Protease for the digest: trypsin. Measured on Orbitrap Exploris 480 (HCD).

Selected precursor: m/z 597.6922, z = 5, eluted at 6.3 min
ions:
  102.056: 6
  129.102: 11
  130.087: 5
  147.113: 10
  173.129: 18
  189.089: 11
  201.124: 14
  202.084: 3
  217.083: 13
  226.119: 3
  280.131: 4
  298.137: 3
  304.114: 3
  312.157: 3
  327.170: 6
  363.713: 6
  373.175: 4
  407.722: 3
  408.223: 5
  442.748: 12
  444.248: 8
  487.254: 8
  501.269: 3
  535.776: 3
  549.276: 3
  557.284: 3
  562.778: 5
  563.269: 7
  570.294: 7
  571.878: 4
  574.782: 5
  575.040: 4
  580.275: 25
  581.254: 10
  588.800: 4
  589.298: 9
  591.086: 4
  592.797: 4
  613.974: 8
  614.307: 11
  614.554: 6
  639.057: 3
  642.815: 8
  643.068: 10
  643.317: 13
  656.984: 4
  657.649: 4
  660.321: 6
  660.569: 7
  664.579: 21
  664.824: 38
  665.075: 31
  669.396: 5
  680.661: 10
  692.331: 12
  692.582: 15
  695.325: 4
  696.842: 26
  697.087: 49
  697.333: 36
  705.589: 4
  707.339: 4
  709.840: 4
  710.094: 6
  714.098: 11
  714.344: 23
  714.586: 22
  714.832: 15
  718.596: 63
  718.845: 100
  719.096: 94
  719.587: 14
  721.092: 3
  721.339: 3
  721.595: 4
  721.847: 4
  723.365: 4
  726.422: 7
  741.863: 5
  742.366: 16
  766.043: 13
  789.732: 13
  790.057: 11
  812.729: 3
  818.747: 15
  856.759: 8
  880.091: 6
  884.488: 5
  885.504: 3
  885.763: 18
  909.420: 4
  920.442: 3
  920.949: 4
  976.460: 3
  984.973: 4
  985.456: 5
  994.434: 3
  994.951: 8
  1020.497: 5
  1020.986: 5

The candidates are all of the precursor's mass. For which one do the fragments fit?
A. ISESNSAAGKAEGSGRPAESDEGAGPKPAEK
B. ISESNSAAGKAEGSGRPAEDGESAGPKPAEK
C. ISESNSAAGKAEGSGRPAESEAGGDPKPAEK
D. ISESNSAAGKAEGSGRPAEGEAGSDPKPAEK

The answer is B. Count the b and y ions that match: 21 for A, 24 for B, 19 for C and 19 for D.

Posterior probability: 99%
Interpreted peaks: 664.824 -> b15-H2O++ | 173.129 -> a2 | 885.763 -> y28+++ | 742.366 -> y23+++ | 818.747 -> y26+++ | 201.124 -> b2 | 789.732 -> y25+++ | 766.043 -> y24+++ | 442.748 -> y9++ | 129.102 -> y1-H2O | 614.307 -> y19+++ isotope | 147.113 -> y1 | 680.661 -> y21+++ | 444.248 -> y4 | 613.974 -> y19+++ | 856.759 -> y27+++ | 726.422 -> y7 | 363.713 -> y7++ | 102.056 -> E immonium | 880.091 -> b28+++ | 884.488 -> y9 | 669.396 -> y6 | 741.863 -> y15++ | 1020.497 -> y21++ | 130.087 -> y1-NH3 | 920.949 -> y19++ isotope | 723.365 -> y22+++ | 656.984 -> y20+++ | 984.973 -> y20++ | 920.442 -> y19++ | 976.460 -> y20-NH3++ | 312.157 -> b3-H2O | 202.084 -> internal GSG | 304.114 -> internal SES | 535.776 -> y11++ | 226.119 -> internal AGP